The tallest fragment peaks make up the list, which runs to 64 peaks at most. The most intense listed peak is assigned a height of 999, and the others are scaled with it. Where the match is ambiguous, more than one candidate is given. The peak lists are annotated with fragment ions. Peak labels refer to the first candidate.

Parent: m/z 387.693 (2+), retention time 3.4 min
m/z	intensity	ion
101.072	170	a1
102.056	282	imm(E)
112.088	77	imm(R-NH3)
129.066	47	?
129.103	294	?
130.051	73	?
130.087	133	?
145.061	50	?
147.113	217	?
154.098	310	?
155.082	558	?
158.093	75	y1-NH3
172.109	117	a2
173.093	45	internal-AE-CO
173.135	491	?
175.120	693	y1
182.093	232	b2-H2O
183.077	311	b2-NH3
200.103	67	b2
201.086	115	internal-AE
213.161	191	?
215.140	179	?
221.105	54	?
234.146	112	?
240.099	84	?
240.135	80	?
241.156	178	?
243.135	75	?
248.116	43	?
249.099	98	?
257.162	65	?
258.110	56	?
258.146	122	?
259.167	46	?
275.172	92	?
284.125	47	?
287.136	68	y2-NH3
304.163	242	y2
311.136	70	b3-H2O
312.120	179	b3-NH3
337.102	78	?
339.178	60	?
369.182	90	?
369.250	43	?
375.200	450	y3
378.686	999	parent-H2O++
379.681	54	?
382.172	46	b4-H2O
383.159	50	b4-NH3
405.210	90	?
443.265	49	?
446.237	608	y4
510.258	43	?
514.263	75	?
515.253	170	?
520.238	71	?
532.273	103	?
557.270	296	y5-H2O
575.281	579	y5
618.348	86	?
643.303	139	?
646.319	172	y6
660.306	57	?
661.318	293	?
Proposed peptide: QAEAAER
Posterior probability: 99%
PTMs: none
Monoisotopic mass: 773.3668 Da
Matched intensity: 53%
Protein: Plectin (PLEC, Q15149)
Residues: 1576-1582
Taxon: Homo sapiens

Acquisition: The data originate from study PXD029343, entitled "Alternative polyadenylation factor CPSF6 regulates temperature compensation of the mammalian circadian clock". The biological material was derived from Homo sapiens. Sample conditions: strain: U-2 OS; material: cells. Digestion protease: trypsin. The measurements used Q Exactive HF as the mass spectrometer and HCD for fragmentation.